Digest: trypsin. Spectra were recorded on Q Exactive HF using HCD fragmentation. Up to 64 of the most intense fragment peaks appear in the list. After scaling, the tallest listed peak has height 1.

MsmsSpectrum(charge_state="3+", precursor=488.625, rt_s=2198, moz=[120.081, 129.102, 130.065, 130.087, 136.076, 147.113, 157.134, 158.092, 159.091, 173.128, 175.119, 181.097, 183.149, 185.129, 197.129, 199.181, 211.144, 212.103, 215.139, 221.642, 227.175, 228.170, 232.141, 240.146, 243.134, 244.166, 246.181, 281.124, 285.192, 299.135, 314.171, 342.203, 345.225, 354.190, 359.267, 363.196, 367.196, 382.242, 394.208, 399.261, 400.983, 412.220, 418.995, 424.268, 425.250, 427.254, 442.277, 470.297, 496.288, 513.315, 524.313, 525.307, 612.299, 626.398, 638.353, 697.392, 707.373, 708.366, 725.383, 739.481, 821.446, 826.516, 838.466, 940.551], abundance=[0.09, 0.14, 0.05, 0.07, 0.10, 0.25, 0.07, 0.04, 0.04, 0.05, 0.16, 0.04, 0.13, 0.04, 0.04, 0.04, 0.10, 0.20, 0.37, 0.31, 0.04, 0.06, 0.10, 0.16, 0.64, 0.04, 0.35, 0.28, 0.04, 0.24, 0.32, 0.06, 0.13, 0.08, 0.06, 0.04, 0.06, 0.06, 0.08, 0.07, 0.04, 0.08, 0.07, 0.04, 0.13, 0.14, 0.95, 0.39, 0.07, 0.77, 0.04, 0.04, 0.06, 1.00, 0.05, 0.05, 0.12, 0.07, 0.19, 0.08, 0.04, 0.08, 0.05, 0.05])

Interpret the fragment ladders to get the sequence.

Precursor at m/z 488.625 and 3+, hence neutral mass 1462.853 Da.

In the y series, reading runs from the C-terminus and begins at water plus a proton (19.018):
y1 175.119: +156.101 = R
y2 232.141: +57.022 = G
y3 345.225: +113.084 = L/I
y4 442.277: +97.052 = P
y5 513.315: +71.038 = A
y6 626.398: +113.083 = L/I
y7 739.481: +113.083 = L/I
y8 826.516: +87.035 = S
y9 940.551: +114.035 = N
Whole peptide (MH+) minus the last y ion: 523.31 = an unassigned stretch

Reading the b ions from the N-terminus, with a proton (1.007) as the start:
b2 243.134: +242.127 = maybe E + L/I, or K + N; order not shown
b3 314.171: +71.037 = A
b4 427.254: +113.083 = L/I
b5 524.313: +97.059 = P
b6 638.353: +114.040 = N
b7 725.383: +87.030 = S
b8 838.466: +113.083 = L/I

From these steps alone: (242.127 Da)ALPNSLLAPLGR. L is written for L/I.

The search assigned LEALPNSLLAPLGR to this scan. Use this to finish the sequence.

242.127 = LE (calculated 242.127)
The peptide's calculated mass is 1462.851 Da.

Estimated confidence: 99%
Peak labels: 157.13 (internal-AL-CO), 158.09 (y1-NH3), 175.12 (y1), 183.15 (internal-LP-CO), 185.13 (internal-AL), 199.18 (internal-LL-CO), 211.14 (internal-LP), 212.10 (internal-PN), 215.14 (a2), 221.64 (y4++), 227.18 (internal-LL), 232.14 (y2), 243.13 (b2), 281.12 (internal-PNS-H2O), 299.14 (internal-PNS), 314.17 (b3), 345.23 (y3), 399.26 (a4), 412.22 (internal-LPNS), 424.27 (y4-H2O), 425.25 (y4-NH3), 427.25 (b4), 442.28 (y4), 496.29 (y5-NH3), 513.32 (y5), 524.31 (b5), 525.31 (internal-PNSLL), 626.40 (y6), 638.35 (b6), 697.39 (a7), 707.37 (b7-H2O), 725.38 (b7), 739.48 (y7), 821.45 (b8-NH3), 826.52 (y8), 838.47 (b8), 940.55 (y9)